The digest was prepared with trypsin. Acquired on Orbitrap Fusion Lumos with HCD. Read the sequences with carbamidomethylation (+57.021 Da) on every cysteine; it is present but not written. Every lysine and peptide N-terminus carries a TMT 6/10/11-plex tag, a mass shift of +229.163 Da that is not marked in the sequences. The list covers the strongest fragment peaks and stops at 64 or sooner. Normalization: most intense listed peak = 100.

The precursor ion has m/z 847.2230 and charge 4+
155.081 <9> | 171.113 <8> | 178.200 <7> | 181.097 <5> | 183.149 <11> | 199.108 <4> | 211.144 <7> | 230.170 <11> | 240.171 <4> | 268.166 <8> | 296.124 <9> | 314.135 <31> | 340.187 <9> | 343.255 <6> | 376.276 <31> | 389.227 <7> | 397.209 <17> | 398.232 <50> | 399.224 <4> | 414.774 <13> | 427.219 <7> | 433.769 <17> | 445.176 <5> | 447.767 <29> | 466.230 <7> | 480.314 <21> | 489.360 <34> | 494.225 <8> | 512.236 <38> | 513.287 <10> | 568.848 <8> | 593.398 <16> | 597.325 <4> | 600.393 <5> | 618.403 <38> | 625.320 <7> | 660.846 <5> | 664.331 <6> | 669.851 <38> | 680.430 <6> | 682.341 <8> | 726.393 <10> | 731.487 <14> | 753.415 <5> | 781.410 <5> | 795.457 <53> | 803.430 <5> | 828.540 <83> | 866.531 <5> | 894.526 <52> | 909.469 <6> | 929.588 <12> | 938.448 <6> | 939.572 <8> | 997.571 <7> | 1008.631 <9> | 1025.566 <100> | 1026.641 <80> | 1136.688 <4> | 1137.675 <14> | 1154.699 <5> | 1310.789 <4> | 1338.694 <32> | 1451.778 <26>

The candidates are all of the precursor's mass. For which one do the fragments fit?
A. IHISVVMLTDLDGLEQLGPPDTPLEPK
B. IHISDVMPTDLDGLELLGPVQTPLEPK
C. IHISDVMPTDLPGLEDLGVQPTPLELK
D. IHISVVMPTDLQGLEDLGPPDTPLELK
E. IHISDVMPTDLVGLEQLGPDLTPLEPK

Final answer: C, IHISDVMPTDLPGLEDLGVQPTPLELK. Matched b and y ions stand at 5 for A, 15 for B, 25 for C, 11 for D and 16 for E.

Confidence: 99%
Marked peaks: 1025.566 b7, 828.540 y5, 1026.641 y7, 795.457 b5, 894.526 b6, 398.232 b5(2+), 669.851 b10(2+), 512.236 int PGLED, 618.403 y3, 489.360 y2, 1338.694 b10, 314.135 int PTD, 376.276 y1, 447.767 b6(2+), 1451.778 b11, 480.314 b2, 397.209 int PGLE, 593.398 b3, 731.487 y4, 1137.675 y8-NH3, 414.774 y5(2+), 929.588 y6, 230.170 intact tag, 183.149 int LP-CO, 513.287 b7(2+), 726.393 b11(2+), 340.187 int PLE, 155.081 int PG, 296.124 int PTD-H2O, 1008.631 y7-H2O, 268.166 int LPG, 171.113 int GL, 568.848 y8-H2O(2+), 211.144 int LP, 427.219 int PTDL, 389.227 b5-H2O(2+), 997.571 a7, 625.320 int PGLEDL, 343.255 b1, 680.430 b4, 660.846 b10-H2O(2+), 445.176 int MPTD, 600.393 y3-H2O, 181.097 int PT-H2O, 1154.699 y8, 803.430 b13(2+), 866.531 a6, 1310.789 y10, 199.108 int PT, 1136.688 y8-H2O